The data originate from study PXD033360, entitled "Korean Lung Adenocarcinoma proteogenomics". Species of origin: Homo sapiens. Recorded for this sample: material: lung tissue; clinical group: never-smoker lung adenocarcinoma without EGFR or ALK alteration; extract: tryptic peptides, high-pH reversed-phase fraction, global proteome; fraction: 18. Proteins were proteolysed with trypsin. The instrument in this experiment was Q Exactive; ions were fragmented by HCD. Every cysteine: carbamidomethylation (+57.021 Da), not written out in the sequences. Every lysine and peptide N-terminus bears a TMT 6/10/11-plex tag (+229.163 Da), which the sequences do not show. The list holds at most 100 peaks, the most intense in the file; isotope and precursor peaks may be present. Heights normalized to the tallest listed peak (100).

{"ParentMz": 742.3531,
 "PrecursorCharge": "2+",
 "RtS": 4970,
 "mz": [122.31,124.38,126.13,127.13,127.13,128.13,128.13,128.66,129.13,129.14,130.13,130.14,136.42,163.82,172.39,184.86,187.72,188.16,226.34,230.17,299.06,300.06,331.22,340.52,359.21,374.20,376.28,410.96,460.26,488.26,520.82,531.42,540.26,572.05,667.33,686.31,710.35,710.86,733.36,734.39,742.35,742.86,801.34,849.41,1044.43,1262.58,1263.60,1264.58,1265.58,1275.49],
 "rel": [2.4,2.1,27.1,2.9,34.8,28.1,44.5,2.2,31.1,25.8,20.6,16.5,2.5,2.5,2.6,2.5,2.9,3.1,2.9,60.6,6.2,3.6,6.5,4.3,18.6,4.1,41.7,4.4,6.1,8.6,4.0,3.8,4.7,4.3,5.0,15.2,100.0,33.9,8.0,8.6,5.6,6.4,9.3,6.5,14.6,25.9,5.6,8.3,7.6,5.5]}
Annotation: 376.28 = y1 +K; 734.39 = y4 +DQD; 849.41 = y5 +D; 359.21 = b1 +E; 488.26 = b2 +E; 686.31 = b4-CH4SO; 801.34 = b5-CH4SO; 1044.43 = b7-CH4SO; 331.22 = a1; 460.26 = a2; 710.35 = prec-CH4SO++; 742.35 = prec++; 230.17 = intact tag; 126.13 = tag reporter; 127.13 = tag reporter; 127.13 = tag reporter; 128.13 = tag reporter; 128.13 = tag reporter; 129.13 = tag reporter; 129.14 = tag reporter; 130.13 = tag reporter; 130.14 = tag reporter; 710.86 = prec-CH4SO++ 13C; 742.86 = prec++ 13C
Top candidate: EEM(ox)DDQDK (confidence 0.99)
Modified residues: oxidation on M3; Calculated mass: 1482.6914 Da; Precursor error: +0.2 ppm; Share of listed intensity explained: 81%; Backbone bonds with an ion: 5 of 7; From protein: Thyroid hormone receptor-associated protein 3 (THRAP3, Q9Y2W1); Residues: 428-435; Residues the ladder does not order: D5-D7